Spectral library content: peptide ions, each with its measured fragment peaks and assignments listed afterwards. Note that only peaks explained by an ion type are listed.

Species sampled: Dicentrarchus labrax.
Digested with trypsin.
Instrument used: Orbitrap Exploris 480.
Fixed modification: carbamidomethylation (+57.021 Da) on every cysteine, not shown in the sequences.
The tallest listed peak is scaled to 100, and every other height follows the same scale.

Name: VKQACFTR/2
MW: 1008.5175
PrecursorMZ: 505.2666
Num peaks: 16
120.08 3 immonium F
158.09 3 y1-NH3
175.12 15 y1
211.14 3 b2-NH3
228.17 14 b2
276.17 7 y2
356.23 7 b3
382.68 5 y6-H2O(2+)
423.24 4 y3
447.22 5 y7-NH3(2+)
455.73 33 y7(2+)
583.27 10 y4
654.30 42 y5
764.35 5 y6-H2O
765.34 16 y6-NH3
782.36 100 y6
Assignment confidence: secure, 99%

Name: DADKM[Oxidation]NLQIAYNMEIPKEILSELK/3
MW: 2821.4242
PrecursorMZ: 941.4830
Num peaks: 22
129.10 94 y1-H2O
130.09 23 y1-NH3
136.08 76 immonium Y
147.11 51 y1
159.08 16 a2
260.20 28 y2
466.71 15 b8(2+)
528.82 36 y9(2+)
558.78 12 b10(2+)
831.48 13 y7
932.41 23 b8
935.81 13 precursor-NH3(3+)
1001.53 14 y17-NH3(2+)
1045.50 20 b9
1056.63 100 y9
1116.55 21 b10
1117.53 13 b19(2+)
1169.73 15 y10
1298.75 18 y11
1429.80 15 y12
1543.86 12 y13
1706.91 13 y14
Assignment confidence: secure, 99%